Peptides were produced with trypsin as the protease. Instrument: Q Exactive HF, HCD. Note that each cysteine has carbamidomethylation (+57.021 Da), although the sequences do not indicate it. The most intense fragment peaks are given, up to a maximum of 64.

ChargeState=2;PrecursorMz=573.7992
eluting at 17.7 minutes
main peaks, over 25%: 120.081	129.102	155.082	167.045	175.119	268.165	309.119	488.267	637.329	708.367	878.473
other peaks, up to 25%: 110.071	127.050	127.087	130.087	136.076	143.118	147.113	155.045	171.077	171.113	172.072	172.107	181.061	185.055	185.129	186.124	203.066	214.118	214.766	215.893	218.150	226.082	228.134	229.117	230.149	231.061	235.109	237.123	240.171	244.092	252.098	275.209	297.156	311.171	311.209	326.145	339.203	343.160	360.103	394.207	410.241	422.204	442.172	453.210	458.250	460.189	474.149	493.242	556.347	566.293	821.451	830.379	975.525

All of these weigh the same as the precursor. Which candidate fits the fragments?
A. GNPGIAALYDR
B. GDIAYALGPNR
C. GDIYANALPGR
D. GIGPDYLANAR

A, i.e. GNPGIAALYDR.

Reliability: 99%
Identified fragments:
* 127.087 = int PG-CO
* 136.076 = Imm-Y
* 143.118 = int GI-CO
* 155.045 = b2-NH3
* 155.082 = int PG
* 171.113 = int GI
* 172.072 = b2
* 175.119 = y1
* 185.129 = int IA
* 252.098 = b3-NH3
* 268.165 = int PGI
* 309.119 = b4-NH3
* 326.145 = b4
* 339.203 = int PGIA
* 410.241 = int PGIAA
* 422.204 = b5-NH3
* 453.210 = y3
* 488.267 = y9++
* 493.242 = b6-NH3
* 566.293 = y4
* 637.329 = y5
* 708.367 = y6
* 821.451 = y7
* 878.473 = y8
* 975.525 = y9